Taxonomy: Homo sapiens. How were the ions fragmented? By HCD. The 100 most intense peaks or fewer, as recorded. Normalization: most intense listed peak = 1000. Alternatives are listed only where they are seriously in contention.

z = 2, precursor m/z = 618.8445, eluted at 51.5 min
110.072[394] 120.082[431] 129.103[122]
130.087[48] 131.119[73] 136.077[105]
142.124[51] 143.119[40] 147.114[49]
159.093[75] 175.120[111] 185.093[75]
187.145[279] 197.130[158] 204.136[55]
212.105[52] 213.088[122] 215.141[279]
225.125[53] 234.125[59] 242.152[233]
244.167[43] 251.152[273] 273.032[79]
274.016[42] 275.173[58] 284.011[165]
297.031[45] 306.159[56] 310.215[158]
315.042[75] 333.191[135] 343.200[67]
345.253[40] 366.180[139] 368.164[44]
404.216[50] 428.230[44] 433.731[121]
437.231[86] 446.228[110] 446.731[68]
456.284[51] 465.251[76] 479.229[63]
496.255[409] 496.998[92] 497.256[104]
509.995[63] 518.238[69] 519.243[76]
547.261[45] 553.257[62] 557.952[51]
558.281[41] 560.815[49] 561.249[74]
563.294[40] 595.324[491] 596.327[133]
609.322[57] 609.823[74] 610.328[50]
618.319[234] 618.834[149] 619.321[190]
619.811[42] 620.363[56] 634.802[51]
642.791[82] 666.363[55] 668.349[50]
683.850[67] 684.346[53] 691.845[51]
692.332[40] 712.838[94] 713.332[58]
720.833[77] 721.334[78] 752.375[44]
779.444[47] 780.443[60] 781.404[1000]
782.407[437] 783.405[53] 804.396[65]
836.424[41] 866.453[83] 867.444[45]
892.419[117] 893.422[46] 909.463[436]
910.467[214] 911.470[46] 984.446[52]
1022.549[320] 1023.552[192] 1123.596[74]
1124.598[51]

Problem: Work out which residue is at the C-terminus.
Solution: Arginine [R].

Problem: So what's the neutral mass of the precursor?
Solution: Applying (m/z − 1.00728) × 2 yields 1235.674 Da.

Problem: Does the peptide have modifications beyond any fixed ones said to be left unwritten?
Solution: Modifications to report: none.

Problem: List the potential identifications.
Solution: LTLQWVYSAR (very strong)

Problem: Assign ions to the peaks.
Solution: 175.120 y1, 333.191 y3, 496.255 y4, 595.324 y5, 781.404 y6, 909.463 y7, 1022.549 y8, 1123.596 y9, 215.141 b2, 456.284 b4, 479.229 y4-17, 446.228 y7-18^2, 197.130 b2-18, 310.215 b3-18, 187.145 a2, 242.152 int LQ, 343.200 int TLQ, 428.230 int LQW, 136.077 Imm-Y, 159.093 Imm-W, 446.731 y7-18^2 isotope, 497.256 y4 isotope, 596.327 y5 isotope, 782.407 y6 isotope, 783.405 y6 2nd isotope, 910.467 y7 isotope, 911.470 y7 2nd isotope, 1023.552 y8 isotope, 1124.598 y9 isotope

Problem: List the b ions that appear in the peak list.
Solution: b2 and b4.

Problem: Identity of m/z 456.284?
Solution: That peak, m/z 456.284, is b4: the first 4 residues (LTLQ), charge 1+.

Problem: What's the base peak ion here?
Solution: The peak at m/z 781.404 belongs to y6, i.e. the last 6 residues (WVYSAR), charge 1+.